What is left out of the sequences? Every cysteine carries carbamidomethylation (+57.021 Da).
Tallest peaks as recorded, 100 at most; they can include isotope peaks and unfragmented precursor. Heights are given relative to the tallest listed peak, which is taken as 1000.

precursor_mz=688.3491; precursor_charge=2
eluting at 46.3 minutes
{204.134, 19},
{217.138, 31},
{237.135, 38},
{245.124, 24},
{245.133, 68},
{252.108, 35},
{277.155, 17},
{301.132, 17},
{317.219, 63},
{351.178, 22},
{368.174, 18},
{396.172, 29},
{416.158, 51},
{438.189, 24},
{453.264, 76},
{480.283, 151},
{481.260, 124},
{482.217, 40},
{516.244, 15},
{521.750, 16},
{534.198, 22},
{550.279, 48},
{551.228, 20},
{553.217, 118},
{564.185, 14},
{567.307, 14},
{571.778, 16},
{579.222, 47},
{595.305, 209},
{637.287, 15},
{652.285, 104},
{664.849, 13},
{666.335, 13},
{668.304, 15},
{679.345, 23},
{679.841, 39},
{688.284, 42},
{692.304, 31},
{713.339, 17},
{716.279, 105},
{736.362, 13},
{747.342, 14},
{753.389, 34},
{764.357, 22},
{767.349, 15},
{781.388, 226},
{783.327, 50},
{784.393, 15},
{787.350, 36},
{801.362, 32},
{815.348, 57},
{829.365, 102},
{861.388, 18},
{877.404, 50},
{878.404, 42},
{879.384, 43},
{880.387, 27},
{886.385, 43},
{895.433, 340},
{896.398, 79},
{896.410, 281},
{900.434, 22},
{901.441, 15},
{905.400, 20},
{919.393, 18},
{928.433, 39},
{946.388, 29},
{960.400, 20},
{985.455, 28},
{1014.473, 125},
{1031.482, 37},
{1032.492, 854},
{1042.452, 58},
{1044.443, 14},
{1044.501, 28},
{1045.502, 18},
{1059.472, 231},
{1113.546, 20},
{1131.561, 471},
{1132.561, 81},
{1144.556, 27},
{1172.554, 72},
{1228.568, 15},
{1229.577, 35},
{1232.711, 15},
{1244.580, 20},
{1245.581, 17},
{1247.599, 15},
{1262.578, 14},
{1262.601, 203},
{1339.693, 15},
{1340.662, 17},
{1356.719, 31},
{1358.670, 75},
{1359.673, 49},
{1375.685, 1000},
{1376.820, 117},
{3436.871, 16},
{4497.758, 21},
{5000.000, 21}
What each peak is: 204.134 = y2 +GK, 317.219 = y3 +L, 480.283 = y4 +Y, 895.433 = y7 +NWD, 1032.492 = y8 +H, 1131.561 = y9 +V, 1262.601 = y10 +M, 245.133 = b2 +LM, 481.260 = b4 +VH, 595.305 = b5 +N, 781.388 = b6 +W, 896.410 = b7 +D, 1059.472 = b8 +Y, 1172.554 = b9 +L, 1229.577 = b10 +G, 1014.473 = y8-H2O, 1113.546 = y9-H2O, 1244.580 = y10-H2O, 764.357 = b6-NH3, 879.384 = b7-NH3, 1042.452 = b8-NH3, 217.138 = a2, 453.264 = a4, 567.307 = a5, 753.389 = a6, 1031.482 = a8, 1144.556 = a9, 679.345 = prec-H2O^2, 1375.685 = prec, 237.135 = int. VH, 252.108 = int. HN, 277.155 = int. YL, 301.132 = int. NW, 351.178 = int. VHN, 368.174 = int. MVH, 416.158 = int. NWD, 438.189 = int. HNW, 482.217 = int. MVHN, 553.217 = int. HNWD, 579.222 = int. NWDY, 880.387 = b7-NH3 iso1, 1132.561 = y9 iso1, 1245.581 = y10-H2O iso1
Possible identities:
- LMVHNWDYLGK (prob. 0.99)
PTMs: none
Theoretical neutral mass: 1374.6754 Da
Precursor error: +6.0 ppm
Explained intensity: 75%
Bond coverage: 10 of 10
Stretches of unproven order: none

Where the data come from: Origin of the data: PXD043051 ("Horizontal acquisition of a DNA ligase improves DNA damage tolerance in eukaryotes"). This one is from Adineta vaga. The sample: material: whole animal soluble protein extract. Enzyme used for proteolysis: trypsin. Analysis was carried out on timsTOF Pro.